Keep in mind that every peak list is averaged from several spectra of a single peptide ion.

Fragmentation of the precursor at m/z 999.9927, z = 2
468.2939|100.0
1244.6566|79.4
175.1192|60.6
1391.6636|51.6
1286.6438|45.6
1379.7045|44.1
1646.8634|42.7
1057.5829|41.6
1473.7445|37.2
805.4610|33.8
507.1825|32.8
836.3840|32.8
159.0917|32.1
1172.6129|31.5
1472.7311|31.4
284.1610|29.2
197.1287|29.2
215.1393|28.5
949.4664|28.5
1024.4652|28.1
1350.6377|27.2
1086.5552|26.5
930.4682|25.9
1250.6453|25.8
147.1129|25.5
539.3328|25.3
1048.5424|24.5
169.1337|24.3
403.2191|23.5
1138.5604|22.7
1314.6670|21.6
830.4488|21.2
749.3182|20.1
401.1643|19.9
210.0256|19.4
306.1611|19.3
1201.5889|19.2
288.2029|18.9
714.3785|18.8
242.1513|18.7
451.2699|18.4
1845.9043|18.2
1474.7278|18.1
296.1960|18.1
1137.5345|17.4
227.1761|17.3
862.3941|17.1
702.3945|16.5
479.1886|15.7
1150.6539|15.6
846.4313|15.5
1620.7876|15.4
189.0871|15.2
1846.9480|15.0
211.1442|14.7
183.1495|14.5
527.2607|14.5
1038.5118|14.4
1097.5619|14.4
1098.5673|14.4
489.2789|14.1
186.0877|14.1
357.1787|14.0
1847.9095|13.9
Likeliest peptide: GQNNLWNN[+0.9840]GGIQYAPPVR
Estimated probability: 99%
Modifications: deamidation on N8; Calculated monoisotopic mass: 1997.9708 Da; Intensity explained: 31%; Residues whose order the peaks leave open: G1-Q2, N3-L5, G9-I11, P15-V17
Peak annotations:
| m/z | ion |
|---|---|
| 159.0917 | imm(W) |
| 175.1192 | y1 |
| 186.0877 | b2 |
| 451.2699 | y4-NH3 |
| 468.2939 | y4 |
| 527.2607 | b5 |
| 539.3328 | y5 |
| 702.3945 | y6 |
| 830.4488 | y7 |
| 1057.5829 | y10 |
| 1172.6129 | y11 |
| 1286.6438 | y12 |
| 1472.7311 | y13 |
| 1473.7445 | y13 M+1 |
| 1474.7278 | y13 M+2 |

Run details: Derived from Escherichia coli. Frag. method: HCD.